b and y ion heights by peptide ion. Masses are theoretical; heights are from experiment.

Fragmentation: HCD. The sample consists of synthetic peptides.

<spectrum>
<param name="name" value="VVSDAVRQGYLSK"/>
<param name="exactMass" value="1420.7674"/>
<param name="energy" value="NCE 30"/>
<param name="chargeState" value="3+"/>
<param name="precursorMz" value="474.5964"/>
<mz>147.11 199.14 234.14 347.23 475.77 511.29 567.31 568.81 612.32 638.34 661.86 695.37 851.47 950.54 1021.58 1136.61</mz>
<rel_int>938 1091 1652 379 71 1459 149 479 10000 87 3010 104 228 76 88 95</rel_int>
<annotation>"y1" "b2" "y2" "y3" "y8(2+)" "y9(2+)" "y5" "y10(2+)" "y11(2+)" "b12(2+)" "y12(2+)" "y6" "y7" "y8" "y9" "y10"</annotation>
</spectrum>

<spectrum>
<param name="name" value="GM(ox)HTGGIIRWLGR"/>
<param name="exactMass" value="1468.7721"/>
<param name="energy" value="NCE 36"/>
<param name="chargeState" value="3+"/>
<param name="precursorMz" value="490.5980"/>
<mz>175.12 205.06 232.14 345.22 485.80 514.31 531.30 564.84 633.36</mz>
<rel_int>2091 239 322 504 255 5513 953 10000 3198</rel_int>
<annotation>"y1" "b2" "y2" "y3" "y8(2+)" "y9(2+)" "y4" "y10(2+)" "y11(2+)"</annotation>
</spectrum>

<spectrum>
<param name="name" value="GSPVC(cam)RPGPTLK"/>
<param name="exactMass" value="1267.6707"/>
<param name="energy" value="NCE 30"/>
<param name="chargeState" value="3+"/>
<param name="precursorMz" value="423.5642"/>
<mz>145.06 147.11 260.20 306.69 384.74 458.30 464.76 514.29 562.82 612.37 928.50 1027.57</mz>
<rel_int>2307 2692 878 106 377 413 5934 7124 10000 975 2109 704</rel_int>
<annotation>"b2" "y1" "y2" "y6(2+)" "y7(2+)" "y4" "y8(2+)" "y9(2+)" "y10(2+)" "y6" "y8" "y9"</annotation>
</spectrum>

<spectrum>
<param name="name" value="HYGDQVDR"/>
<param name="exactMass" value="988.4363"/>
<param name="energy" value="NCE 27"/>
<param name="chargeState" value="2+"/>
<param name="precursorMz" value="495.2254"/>
<mz>175.12 290.15 301.13 358.15 389.21 426.70 473.18 517.27 601.24 632.30 689.32 700.30 815.33 852.38</mz>
<rel_int>2166 121 6206 124 172 312 851 1956 233 470 10000 294 1115 8384</rel_int>
<annotation>"y1" "y2" "b2" "b3" "y3" "y7(2+)" "b4" "y4" "b5" "y5" "y6" "b6" "b7" "y7"</annotation>
</spectrum>

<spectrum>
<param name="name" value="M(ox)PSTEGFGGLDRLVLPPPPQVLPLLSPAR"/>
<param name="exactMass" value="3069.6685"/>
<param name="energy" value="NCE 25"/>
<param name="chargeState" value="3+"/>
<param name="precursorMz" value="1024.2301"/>
<mz>175.12 245.10 332.13 343.21 430.24 433.18 543.32 562.22 595.87 632.78 644.39 689.33 692.92 738.86 741.45 753.46 766.31 795.40 797.99 843.93 866.55 892.46 940.98 965.61 1053.54 1093.67 1103.07 1124.68 1153.19 1159.61 1190.73 1226.73 1255.24 1287.78 1319.76 1370.28 1384.83 1413.80 1476.72 1481.88 1589.80 1594.97 1686.85</mz>
<rel_int>111 501 92 88 120 65 60 182 190 155 2467 844 1759 1299 10000 807 80 1693 356 981 237 747 222 122 62 126 69 78 319 72 798 135 445 1170 185 184 1181 301 367 1301 2253 154 101</rel_int>
<annotation>"y1" "b2" "b3" "y3" "y4" "b4" "y5" "b5" "y11(2+)" "b12(2+)" "y12(2+)" "b13(2+)" "y13(2+)" "b14(2+)" "y14(2+)" "y7" "b7" "b15(2+)" "y15(2+)" "b16(2+)" "y8" "b17(2+)" "b18(2+)" "y9" "b20(2+)" "y10" "b21(2+)" "y21(2+)" "y22(2+)" "b22(2+)" "y11" "y23(2+)" "y24(2+)" "y12" "y25(2+)" "y26(2+)" "y13" "y27(2+)" "b14" "y14" "b15" "y15" "b16"</annotation>
</spectrum>

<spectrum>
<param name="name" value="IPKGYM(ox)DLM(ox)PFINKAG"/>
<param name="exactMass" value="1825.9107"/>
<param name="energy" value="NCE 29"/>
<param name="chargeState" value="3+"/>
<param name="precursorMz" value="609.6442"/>
<mz>147.08 211.14 275.17 325.19 339.24 353.68 373.71 389.21 396.26 411.20 447.23 467.74 502.30 541.26 559.32 589.78 649.37 663.32 706.36 746.42 776.88 808.89 821.39 857.42 876.45 893.45 934.47 1081.51 1325.63</mz>
<rel_int>397 2120 838 67 215 125 5532 1724 89 2365 1135 1914 1869 1124 178 86 1042 319 516 10000 249 175 2542 510 94 826 1562 1006 81</rel_int>
<annotation>"y2" "b2" "y3" "y6(2+)" "b3" "b6(2+)" "y7(2+)" "y4" "b4" "b7(2+)" "y8(2+)" "b8(2+)" "y5" "b9(2+)" "b5" "b10(2+)" "y6" "b11(2+)" "b6" "y7" "b13(2+)" "y14(2+)" "b7" "y15(2+)" "b15(2+)" "y8" "b8" "b9" "b11"</annotation>
</spectrum>

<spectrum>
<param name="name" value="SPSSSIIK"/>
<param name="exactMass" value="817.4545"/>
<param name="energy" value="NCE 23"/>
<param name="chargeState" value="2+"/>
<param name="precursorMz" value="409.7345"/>
<mz>147.11 185.09 260.20 272.12 317.69 359.16 366.22 373.28 460.31 547.34 559.27 634.38 672.36 731.43</mz>
<rel_int>905 2578 345 226 247 62 10000 90 319 953 275 6597 254 742</rel_int>
<annotation>"y1" "b2" "y2" "b3" "y6(2+)" "b4" "y7(2+)" "y3" "y4" "y5" "b6" "y6" "b7" "y7"</annotation>
</spectrum>

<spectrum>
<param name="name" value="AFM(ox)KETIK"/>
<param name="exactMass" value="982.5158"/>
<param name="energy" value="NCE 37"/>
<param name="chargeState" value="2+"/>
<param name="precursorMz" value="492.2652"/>
<mz>147.11 219.11 260.20 361.24 383.21 456.75 490.29 494.24 618.38 623.29 724.33 765.42 837.42</mz>
<rel_int>10000 2766 1604 1677 1116 1533 2244 225 3577 955 695 2261 244</rel_int>
<annotation>"y1" "b2" "y2" "y3" "y6(2+)" "y7(2+)" "y4" "b4" "y5" "b5" "b6" "y6" "b7"</annotation>
</spectrum>

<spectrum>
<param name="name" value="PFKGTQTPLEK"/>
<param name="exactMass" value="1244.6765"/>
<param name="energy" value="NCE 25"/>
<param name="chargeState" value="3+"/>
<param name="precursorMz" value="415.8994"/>
<mz>147.11 215.63 243.65 245.13 266.15 276.16 294.17 330.18 358.20 373.22 380.70 389.24 429.23 430.24 485.77 486.29 501.28 531.29 550.29 574.82 587.34 659.35 715.40 760.40 816.45 873.47 970.54</mz>
<rel_int>2568 49 2725 530 274 1240 634 519 1360 367 1479 759 956 286 848 10000 1788 218 756 6665 2900 490 362 894 113 1183 153</rel_int>
<annotation>"y1" "b4(2+)" "y4(2+)" "b2" "b5(2+)" "y2" "y5(2+)" "b6(2+)" "y6(2+)" "b3" "b7(2+)" "y3" "b8(2+)" "b4" "b9(2+)" "y4" "y9(2+)" "b5" "b10(2+)" "y10(2+)" "y5" "b6" "y6" "b7" "y7" "y8" "b9"</annotation>
</spectrum>

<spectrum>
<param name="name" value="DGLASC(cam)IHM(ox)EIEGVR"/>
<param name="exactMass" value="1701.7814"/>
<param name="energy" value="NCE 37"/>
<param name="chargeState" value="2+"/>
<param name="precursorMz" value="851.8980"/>
<mz>173.06 175.12 286.14 331.21 357.18 444.21 460.25 493.74 550.28 573.34 604.24 673.81 702.38 849.41 854.38 986.47 1099.56 1259.59 1346.62</mz>
<rel_int>760 4163 10000 7100 2974 1742 2041 1849 483 4658 416 506 5371 2747 1343 3381 674 476 694</rel_int>
<annotation>"b2" "y1" "b3" "y3" "b4" "b5" "y4" "y8(2+)" "y9(2+)" "y5" "b6" "y11(2+)" "y6" "y7" "b8" "y8" "y9" "y10" "y11"</annotation>
</spectrum>

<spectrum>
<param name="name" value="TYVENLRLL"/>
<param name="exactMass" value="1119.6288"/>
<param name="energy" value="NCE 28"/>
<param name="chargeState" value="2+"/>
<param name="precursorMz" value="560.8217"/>
<mz>132.10 245.19 265.12 364.19 379.23 401.29 428.77 438.73 493.23 495.27 510.30 514.37 607.27 628.41 720.36 757.46 856.53 876.46 989.54 1019.59</mz>
<rel_int>89 233 4988 649 33 656 329 143 142 76 144 580 42 2245 50 6143 10000 346 86 327</rel_int>
<annotation>"y1" "y2" "b2" "b3" "y6(2+)" "y3" "y7(2+)" "b7(2+)" "b4" "b8(2+)" "y8(2+)" "y4" "b5" "y5" "b6" "y6" "y7" "b7" "b8" "y8"</annotation>
</spectrum>

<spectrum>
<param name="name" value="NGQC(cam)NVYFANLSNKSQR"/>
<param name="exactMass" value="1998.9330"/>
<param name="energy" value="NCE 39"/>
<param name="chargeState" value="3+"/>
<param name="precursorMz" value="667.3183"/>
<mz>172.07 175.12 300.13 390.21 509.28 582.81 632.35 719.38 832.46 943.45 946.51 1017.54 1164.61 1327.68</mz>
<rel_int>2360 10000 1161 1339 1475 2197 2311 5210 1517 970 3425 4934 3823 2238</rel_int>
<annotation>"b2" "y1" "b3" "y3" "y9(2+)" "y10(2+)" "y5" "y6" "y7" "y16(2+)" "y8" "y9" "y10" "y11"</annotation>
</spectrum>

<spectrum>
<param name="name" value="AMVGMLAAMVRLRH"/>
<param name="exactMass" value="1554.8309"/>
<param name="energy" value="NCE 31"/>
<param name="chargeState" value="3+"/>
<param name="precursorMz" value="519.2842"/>
<mz>156.08 203.08 302.15 441.76 477.28 533.82 599.34 627.85 677.38 742.90</mz>
<rel_int>4045 2495 189 233 920 1753 1046 10000 9097 353</rel_int>
<annotation>"y1" "b2" "b3" "y7(2+)" "y8(2+)" "y9(2+)" "y10(2+)" "y11(2+)" "y12(2+)" "y13(2+)"</annotation>
</spectrum>

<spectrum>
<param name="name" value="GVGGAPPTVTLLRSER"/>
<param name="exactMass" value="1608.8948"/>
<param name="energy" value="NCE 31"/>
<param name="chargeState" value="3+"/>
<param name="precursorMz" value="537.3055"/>
<mz>157.10 175.12 214.12 271.14 304.16 342.18 437.76 487.29 537.82 586.34 634.87 670.39 698.90 718.40 727.41 874.51 1074.63 1171.68</mz>
<rel_int>779 429 174 99 23 247 22 82 176 1411 6597 631 850 181 10000 33 35 91</rel_int>
<annotation>"b2" "y1" "b3" "b4" "y2" "b5" "y7(2+)" "y8(2+)" "y9(2+)" "y10(2+)" "y11(2+)" "y12(2+)" "y13(2+)" "b15(2+)" "y14(2+)" "y7" "y9" "y10"</annotation>
</spectrum>